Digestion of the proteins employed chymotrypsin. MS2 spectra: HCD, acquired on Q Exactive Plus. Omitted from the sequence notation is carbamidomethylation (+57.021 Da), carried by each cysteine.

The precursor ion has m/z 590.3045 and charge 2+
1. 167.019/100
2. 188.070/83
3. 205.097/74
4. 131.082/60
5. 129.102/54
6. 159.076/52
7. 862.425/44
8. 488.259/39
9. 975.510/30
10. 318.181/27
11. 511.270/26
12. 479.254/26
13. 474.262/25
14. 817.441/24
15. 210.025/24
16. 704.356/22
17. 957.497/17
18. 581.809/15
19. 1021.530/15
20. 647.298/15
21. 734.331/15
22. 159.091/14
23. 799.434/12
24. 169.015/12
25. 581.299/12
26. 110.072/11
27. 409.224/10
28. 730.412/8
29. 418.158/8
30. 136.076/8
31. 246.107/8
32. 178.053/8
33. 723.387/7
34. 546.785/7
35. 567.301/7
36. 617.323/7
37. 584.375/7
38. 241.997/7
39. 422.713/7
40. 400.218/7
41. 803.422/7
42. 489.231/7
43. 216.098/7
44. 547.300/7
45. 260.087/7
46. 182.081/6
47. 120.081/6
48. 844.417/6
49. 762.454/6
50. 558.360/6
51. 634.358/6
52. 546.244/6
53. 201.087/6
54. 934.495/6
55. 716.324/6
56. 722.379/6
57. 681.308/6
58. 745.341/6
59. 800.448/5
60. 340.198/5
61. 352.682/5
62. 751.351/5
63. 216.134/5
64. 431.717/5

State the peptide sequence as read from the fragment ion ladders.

Precursor (2+) at m/z 590.3045: neutral mass 1178.594 Da.

The y ions, taken from the C-terminus, build up from water plus a proton (19.018):
y1 205.097: +186.079 = W
y2 318.181: +113.084 = L/I
y(n) 634.358: +316.177 = unidentified residues
y(n) 762.454: +128.096 = K
y(n) 934.495: +172.041 = tentatively D + G, order unknown
y(n) 1021.530: +87.035 = S
End of the y ladder to MH+: 158.07 = tentatively A + S, or G + T, order unknown

b series, reading in from the N-terminus, initial value a proton (1.007):
b2 159.076: +158.069 = tentatively A + S, or G + T, order unknown
b3 246.107: +87.031 = S
b5 418.158: +172.051 = tentatively D + G, order unknown
b7 647.298: +229.140 = tentatively K + T, order unknown
b8 734.331: +87.033 = S
b9 862.425: +128.094 = K
b10 975.510: +113.085 = L/I
Mass difference, last b ion to MH+ minus H2O: 186.08 = W

Given the precursor mass, the b ion at 647.298 and the y ion at 634.358 break bonds that are 101.05 apart: T

The steps fix (158.069 Da)S(172.051 Da)KTSKLW, where a mass stands for residues that they leave open. Any L could be I.

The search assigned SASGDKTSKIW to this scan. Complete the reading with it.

158.069 Da is SA, whose residues add up to 158.069.
172.051 Da is GD, whose residues add up to 172.048.
The peptide's calculated mass is 1178.593 Da.

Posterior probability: 99%
Peak labels:
mz,ion
205.097,y1
131.082,a2
159.076,b2
862.425,b9
488.259,b10^2+
975.510,b10
318.181,y2
511.270,y9^2+
479.254,b10-H2O^2+
957.497,b10-H2O
1021.530,y9
647.298,b7
734.331,b8
159.091,imm(W)
581.299,p-H2O^2+
418.158,b5
246.107,b3
546.785,y10^2+
617.323,y5-NH3
422.713,b9-H2O^2+
216.098,internal ASG
260.087,internal SGD
844.417,b9-H2O
762.454,y6
634.358,y5
934.495,y8
716.324,b8-H2O
216.134,internal SK
431.717,b9^2+